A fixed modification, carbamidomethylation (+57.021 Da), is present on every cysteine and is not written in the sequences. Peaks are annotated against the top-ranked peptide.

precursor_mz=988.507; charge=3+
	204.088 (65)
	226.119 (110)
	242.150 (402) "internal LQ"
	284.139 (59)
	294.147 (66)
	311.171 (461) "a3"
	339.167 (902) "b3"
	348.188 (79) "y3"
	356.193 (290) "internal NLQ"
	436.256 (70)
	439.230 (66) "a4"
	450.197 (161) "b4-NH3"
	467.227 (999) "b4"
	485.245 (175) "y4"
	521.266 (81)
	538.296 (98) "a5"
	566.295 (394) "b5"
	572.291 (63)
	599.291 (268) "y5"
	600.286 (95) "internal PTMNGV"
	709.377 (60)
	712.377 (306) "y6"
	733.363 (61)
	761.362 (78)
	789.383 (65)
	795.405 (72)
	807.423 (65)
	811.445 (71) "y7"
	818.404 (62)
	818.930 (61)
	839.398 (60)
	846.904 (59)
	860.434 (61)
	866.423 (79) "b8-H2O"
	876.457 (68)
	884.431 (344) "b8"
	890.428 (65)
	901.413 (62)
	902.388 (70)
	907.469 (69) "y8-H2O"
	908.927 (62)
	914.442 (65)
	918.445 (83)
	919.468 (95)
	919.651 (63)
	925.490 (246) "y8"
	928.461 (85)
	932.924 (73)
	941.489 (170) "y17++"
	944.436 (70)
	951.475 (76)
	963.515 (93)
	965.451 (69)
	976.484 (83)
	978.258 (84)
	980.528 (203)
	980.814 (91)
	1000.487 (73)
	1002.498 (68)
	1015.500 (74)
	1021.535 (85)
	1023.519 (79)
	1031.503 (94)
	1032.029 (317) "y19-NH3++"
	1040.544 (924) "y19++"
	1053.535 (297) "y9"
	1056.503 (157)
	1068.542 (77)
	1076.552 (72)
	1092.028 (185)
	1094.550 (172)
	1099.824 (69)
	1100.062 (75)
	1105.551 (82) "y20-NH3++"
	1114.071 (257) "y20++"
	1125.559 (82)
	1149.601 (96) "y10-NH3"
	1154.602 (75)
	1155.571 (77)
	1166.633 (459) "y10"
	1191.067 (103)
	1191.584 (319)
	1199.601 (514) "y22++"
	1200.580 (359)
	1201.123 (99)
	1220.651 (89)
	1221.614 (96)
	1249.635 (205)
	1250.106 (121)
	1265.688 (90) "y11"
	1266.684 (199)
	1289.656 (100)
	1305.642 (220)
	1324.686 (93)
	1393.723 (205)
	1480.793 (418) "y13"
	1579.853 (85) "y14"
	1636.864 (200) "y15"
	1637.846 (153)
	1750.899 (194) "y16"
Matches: {"[Gln->pyro-Glu]-QNLQVGNFPTMNGVSQVLQNVLNHSNK": 0.90}
From protein: Probable JmjC domain-containing histone demethylation protein 2C (JMJD1C, Q15652)
Measured neutral mass: 2962.499 Da
Stretches of unproven order: Q1-L3, G6-N7, P9-T10, S15-Q16, S25-K27

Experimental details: The sample is from Homo sapiens. Digestion of the proteins employed trypsin. Precursors were fragmented using HCD.